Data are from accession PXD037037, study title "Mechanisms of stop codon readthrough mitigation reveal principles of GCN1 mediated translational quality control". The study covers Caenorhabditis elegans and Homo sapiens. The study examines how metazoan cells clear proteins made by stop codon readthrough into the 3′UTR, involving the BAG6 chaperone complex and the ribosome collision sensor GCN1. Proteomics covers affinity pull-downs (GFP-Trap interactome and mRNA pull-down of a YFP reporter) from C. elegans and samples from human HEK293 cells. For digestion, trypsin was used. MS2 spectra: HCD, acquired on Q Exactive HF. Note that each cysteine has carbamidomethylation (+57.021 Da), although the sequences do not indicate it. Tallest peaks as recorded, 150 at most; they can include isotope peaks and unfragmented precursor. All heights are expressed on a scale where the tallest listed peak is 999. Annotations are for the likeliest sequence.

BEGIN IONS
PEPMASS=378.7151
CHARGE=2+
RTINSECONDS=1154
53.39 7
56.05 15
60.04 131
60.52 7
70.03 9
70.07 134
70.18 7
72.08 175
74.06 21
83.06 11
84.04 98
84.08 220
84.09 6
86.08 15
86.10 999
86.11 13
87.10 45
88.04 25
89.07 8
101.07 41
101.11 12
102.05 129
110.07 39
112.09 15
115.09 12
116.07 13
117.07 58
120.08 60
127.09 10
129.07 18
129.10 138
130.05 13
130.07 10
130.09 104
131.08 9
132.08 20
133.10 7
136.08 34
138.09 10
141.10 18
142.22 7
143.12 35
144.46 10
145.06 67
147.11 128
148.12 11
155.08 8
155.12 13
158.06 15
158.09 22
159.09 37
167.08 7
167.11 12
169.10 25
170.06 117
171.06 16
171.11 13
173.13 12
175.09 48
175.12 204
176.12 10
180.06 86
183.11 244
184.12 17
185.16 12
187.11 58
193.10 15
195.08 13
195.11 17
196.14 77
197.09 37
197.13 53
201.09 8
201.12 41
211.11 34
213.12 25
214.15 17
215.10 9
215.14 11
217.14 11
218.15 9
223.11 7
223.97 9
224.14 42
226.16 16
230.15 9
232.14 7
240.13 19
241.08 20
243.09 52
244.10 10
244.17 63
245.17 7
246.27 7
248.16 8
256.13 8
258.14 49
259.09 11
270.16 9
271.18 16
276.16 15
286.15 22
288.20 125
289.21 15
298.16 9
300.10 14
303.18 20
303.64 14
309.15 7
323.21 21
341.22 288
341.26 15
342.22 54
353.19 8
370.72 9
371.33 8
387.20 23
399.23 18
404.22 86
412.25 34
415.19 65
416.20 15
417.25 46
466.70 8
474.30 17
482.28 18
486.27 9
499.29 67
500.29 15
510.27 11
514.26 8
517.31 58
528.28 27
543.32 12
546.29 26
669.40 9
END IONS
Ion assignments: 147.11: y1 +K | 244.17: y2 +P | 341.22: y3 +P | 412.25: y4 +A | 499.29: y5 +S | 669.40: y7 +GL | 145.06: b2 +SG | 258.14: b3 +L | 129.10: y1-H2O | 130.09: y1-NH3 | 226.16: y2-H2O | 323.21: y3-H2O | 240.13: b3-H2O | 60.04: a1 | 117.07: a2 | 230.15: a3 | 256.13: SAP internal | 70.07: imm. P | 84.08: imm. K-NH3 | 86.10: imm. L/I | 101.11: imm. K | 87.10: imm. L/I+i | 148.12: y1+i | 245.17: y2+i | 342.22: y3+i | 500.29: y5+i
Candidate peptides: {"SGLSAPPK": 0.99}
Elemental formula: C33H57N9O11
Precursor mass error: -2.8 ppm
Bonds covered: 7 of 7
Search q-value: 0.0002
Order taken from the database: none